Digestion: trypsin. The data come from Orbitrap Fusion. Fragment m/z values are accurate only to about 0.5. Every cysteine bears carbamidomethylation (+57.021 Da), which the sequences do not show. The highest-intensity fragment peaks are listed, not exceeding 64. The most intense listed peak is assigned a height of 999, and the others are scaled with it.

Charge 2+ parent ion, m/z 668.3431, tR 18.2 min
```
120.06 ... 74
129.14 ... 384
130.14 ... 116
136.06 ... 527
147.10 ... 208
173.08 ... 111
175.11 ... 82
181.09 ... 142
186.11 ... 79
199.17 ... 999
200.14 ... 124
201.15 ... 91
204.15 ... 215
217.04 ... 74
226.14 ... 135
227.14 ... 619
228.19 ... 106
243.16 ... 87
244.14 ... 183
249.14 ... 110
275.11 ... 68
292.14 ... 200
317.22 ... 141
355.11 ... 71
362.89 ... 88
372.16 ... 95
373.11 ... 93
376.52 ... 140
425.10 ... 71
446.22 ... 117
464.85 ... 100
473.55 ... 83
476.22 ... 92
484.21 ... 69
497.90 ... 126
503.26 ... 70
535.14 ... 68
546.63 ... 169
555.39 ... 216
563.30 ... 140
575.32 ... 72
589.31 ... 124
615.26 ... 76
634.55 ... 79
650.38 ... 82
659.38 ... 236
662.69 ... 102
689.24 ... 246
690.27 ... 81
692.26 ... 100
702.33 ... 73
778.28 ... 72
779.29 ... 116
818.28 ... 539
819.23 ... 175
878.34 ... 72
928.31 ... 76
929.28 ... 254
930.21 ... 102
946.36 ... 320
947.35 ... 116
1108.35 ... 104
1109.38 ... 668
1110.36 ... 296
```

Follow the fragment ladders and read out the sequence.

The neutral mass calculated from the precursor m/z 668.3431 and charge 2+ is 1334.672 Da.

y-ion series, C-terminus onward, starting at 19.018 (water plus a proton):
y1 147.10: +128.08 = K/Q
y2 204.15: +57.05 = G
y3 317.22: +113.07 = L/I
y4 446.22: +129.00 = E
y5 575.32: +129.10 = E
y6 689.24: +113.92 = N
y7 818.28: +129.04 = E
y8 946.36: +128.08 = K/Q
y9 1109.38: +163.02 = Y
From the final y ion to the whole peptide (MH+): 226.30 = possibly E + P, or L/I + L/I

Reading, N- to C-terminus: [226.30 Da]Y(K/Q)ENEELG(K/Q) (unresolved stretches are given as masses). Each L may be isoleucine.

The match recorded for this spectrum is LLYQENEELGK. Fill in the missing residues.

LL accounts for the 226.30 gap (calc. 226.168).
The whole peptide comes to 1334.672 Da, against 1334.672 measured.

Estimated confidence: near certain, 99%
Explained peaks: a_2 at 199.17, y_9 at 1109.38, b_2 at 227.14, y_7 at 818.28, Imm-Y at 136.06, y_1-H2O at 129.14, y_8 at 946.36, y_9 M+1 at 1110.36, y_8-NH3 at 929.28, y_6 at 689.24, p-H2O++ at 659.38, y_9++ at 555.39, y_2 at 204.15, y_1 at 147.10, y_7 M+1 at 819.23, y_3 at 317.22, y_4 at 446.22, y_8 M+1 at 947.35, y_8-NH3 M+1 at 930.21, b_3-H2O at 372.16, y_6 M+1 at 690.27, y_2-H2O at 186.11, y_8-H2O at 928.31, y_5 at 575.32